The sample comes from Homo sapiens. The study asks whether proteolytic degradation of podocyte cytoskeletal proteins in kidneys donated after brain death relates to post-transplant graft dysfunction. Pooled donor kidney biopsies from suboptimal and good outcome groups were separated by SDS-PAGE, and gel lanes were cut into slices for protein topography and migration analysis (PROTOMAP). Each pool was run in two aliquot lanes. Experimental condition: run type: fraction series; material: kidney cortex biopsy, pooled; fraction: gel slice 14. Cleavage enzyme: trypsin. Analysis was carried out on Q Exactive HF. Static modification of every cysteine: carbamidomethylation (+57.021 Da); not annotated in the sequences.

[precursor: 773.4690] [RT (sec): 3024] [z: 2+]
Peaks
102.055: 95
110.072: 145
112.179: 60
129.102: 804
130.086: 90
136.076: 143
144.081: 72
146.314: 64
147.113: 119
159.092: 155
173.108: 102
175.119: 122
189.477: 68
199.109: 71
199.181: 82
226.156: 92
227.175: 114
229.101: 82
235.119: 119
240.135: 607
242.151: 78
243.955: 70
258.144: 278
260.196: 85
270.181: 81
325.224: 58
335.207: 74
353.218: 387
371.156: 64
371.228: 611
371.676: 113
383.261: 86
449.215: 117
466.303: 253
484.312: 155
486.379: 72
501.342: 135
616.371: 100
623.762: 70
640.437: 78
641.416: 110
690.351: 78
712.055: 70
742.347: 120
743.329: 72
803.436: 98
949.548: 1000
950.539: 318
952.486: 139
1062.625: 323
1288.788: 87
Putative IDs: {"EKLILPHVDIQLK": "high"}
Mods: none
Mass error: -3.6 ppm
Bonds covered: 8 of 12
Protein: Isocitrate dehydrogenase [NADP], mitochondrial (IDH2, P48735)
Residues: 68-80
Taxon: Homo sapiens
Observed mass: 1544.923 Da
Residues the ladder does not order: E1-K2, P6-V8, I10-Q11
Assigned peaks: 102.055: a1, 110.072: immonium H, 129.102: y1-18, 130.086: y1-17, 147.113: y1, 199.181: int LI-28, 227.175: int LI, 235.119: int PH, 240.135: b2-18, 242.151: int IQ, 258.144: b2, 260.196: y2, 353.218: b3-18, 371.228: b3, 449.215: int PHVD, 466.303: b4-18, 484.312: b4, 501.342: y4, 616.371: y5, 949.548: y8, 1062.625: y9, 1288.788: y11